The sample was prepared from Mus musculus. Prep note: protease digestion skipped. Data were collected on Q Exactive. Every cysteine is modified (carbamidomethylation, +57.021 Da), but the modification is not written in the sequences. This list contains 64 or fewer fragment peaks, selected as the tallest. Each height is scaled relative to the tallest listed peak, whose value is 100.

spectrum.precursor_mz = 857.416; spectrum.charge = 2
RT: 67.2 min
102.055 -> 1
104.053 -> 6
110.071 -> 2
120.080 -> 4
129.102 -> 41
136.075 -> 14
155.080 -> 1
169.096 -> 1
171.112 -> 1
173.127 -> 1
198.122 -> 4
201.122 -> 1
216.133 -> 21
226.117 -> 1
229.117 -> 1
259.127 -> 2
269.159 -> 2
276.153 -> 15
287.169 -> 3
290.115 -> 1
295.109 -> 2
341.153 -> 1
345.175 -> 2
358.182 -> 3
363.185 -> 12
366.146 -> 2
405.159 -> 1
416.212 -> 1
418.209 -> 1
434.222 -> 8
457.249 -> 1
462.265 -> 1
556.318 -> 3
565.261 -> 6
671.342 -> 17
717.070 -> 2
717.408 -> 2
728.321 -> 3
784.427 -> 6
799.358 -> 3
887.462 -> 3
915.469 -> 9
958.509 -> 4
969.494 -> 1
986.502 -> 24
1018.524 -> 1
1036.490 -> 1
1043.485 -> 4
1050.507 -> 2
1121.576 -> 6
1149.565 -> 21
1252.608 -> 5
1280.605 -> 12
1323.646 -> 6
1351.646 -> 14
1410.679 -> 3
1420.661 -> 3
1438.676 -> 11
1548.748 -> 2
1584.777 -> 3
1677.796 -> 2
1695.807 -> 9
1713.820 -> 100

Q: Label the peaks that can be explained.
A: 276.153 = y2 +KE; 363.185 = y3 +S; 434.222 = y4 +A; 565.261 = y5 +M; 728.321 = y6 +Y; 799.358 = y7 +A; 1043.485 = y9 +LM; 358.182 = b3 +SNR; 457.249 = b4 +V; 556.318 = b5 +V; 671.342 = b6 +D; 784.427 = b7 +L; 915.469 = b8 +M; 986.502 = b9 +A; 1149.565 = b10 +Y; 1280.605 = b11 +M; 1351.646 = b12 +A; 1438.676 = b13 +S; 259.127 = y2-NH3; 345.175 = y3-H2O; 416.212 = y4-H2O; 341.153 = b3-NH3; 1420.661 = b13-H2O; 1548.748 = b14-H2O; 958.509 = a9; 1121.576 = a10; 1252.608 = a11; 1323.646 = a12; 1410.679 = a13; 1713.820 = precursor; 198.122 = internal SK-H2O; 201.122 = internal DL-CO; 216.133 = internal SK; 229.117 = internal DL; 269.159 = internal ASK-H2O; 287.169 = internal ASK; 290.115 = internal MAS; 295.109 = internal YM; 366.146 = internal MAY; 418.209 = internal MASK; 102.055 = immonium E; 104.053 = immonium M; 136.075 = immonium Y

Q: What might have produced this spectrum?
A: SNRVVDLMAYMASKE
Probability: 99%

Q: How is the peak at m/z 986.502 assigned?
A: You are looking at b9 at m/z 986.502, which corresponds to the first 9 residues (SNRVVDLMA), charge 1+.

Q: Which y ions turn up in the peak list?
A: y2, y3, y4, y5, y6, y7 and y9.

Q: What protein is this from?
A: Glyceraldehyde-3-phosphate dehydrogenase (Gapdh, P16858), residues 319 to 333 (shared; other genes: 3).